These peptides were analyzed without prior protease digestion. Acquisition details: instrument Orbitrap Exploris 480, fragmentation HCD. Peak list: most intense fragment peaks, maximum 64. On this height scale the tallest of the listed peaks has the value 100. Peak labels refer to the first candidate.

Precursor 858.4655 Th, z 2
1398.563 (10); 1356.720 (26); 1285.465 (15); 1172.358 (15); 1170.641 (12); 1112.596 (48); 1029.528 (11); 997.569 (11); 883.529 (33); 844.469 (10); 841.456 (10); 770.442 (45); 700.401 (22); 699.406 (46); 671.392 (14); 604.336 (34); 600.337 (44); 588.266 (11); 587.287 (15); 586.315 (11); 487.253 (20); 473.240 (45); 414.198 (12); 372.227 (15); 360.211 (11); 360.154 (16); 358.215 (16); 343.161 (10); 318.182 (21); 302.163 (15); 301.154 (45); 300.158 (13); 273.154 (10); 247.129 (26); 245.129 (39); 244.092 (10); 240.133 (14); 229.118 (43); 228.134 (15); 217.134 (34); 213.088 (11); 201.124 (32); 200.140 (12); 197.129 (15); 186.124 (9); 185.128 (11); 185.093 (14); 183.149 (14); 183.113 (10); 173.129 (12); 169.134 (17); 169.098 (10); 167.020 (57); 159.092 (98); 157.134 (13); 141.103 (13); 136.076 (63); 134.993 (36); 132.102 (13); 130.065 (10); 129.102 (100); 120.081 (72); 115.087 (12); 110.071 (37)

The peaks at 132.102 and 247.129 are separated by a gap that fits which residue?
The distance between the peaks is 115.027, which fits the residue mass of aspartate (D), 115.027.

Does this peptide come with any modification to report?
No, there is none to report.

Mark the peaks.
132.102 y1, 247.129 y2, 360.211 y3, 604.336 y5, 273.154 b3, 372.227 b4, 487.253 b5, 600.337 b6, 699.406 b7, 770.442 b8, 883.529 b9, 997.569 b10, 1112.596 b11, 1356.720 b13, 229.118 y2-H2O, 343.161 int(IND), 358.215 int(PFI), 360.154 int(DPF), 414.198 int(AIND), 473.240 int(DPFI), 120.081 imm(F)

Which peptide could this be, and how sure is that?
  SGKVDIVAINDPFIDL: 0.99

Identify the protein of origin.
Glyceraldehyde-3-phosphate dehydrogenase (GAPDH, P04406, Homo sapiens), residues 25 to 40.

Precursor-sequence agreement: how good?
Computed m/z 858.4644, giving +1.3 ppm error.

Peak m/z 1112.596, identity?
That peak, m/z 1112.596, is b11: the first 11 residues (SGKVDIVAIND), charge 1+.